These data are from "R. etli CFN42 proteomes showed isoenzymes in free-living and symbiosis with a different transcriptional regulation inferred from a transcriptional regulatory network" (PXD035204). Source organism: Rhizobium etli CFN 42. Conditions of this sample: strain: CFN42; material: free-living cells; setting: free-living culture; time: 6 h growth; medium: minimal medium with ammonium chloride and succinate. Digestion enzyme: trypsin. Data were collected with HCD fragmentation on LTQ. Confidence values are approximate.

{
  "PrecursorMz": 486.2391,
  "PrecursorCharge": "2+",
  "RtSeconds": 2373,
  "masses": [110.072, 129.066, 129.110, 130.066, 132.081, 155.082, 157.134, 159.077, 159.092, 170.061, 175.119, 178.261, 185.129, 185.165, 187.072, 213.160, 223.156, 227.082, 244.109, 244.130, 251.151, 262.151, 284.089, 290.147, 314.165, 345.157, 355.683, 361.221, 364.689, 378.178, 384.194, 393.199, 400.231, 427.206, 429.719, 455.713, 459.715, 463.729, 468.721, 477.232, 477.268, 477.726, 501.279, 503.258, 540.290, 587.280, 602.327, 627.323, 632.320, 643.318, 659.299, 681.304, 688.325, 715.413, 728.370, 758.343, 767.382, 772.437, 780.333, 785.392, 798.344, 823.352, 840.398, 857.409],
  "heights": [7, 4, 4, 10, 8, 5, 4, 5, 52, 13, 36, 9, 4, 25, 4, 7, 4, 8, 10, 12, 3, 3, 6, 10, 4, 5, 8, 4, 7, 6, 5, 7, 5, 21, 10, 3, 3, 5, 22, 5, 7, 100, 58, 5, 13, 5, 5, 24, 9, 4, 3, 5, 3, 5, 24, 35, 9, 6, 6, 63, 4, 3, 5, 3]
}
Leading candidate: WGTSLHDR (prob. 99%)
Modifications: none | Molecular formula: C42H62N14O13 | Monoisotopic mass: 970.4621 Da | Mass error: +1.6 ppm | Explained intensity: 54% | Bond coverage: 7 of 7 | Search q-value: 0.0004 | Protein: Transglutaminase-like protein (RHE_CH03589, Q2K492) | Location: 881-888 | Residues whose order the peaks leave open: none
Annotation: 477.726 = precursor-NH3++, 785.392 = y7, 159.092 = imm(W), 175.119 = y1, 627.323 = y5, 728.370 = y6, 427.206 = y3, 540.290 = y4, 244.109 = b2, 290.147 = y2, 767.382 = y7-H2O, 355.683 = y6-H2O++, 110.072 = imm(H), 364.689 = y6++, 393.199 = y7++, 159.077 = int GT, 384.194 = y7-H2O++, 345.157 = b3, 477.232 = precursor-H2O++, 223.156 = int LH-CO, 314.165 = y5++, 251.151 = int LH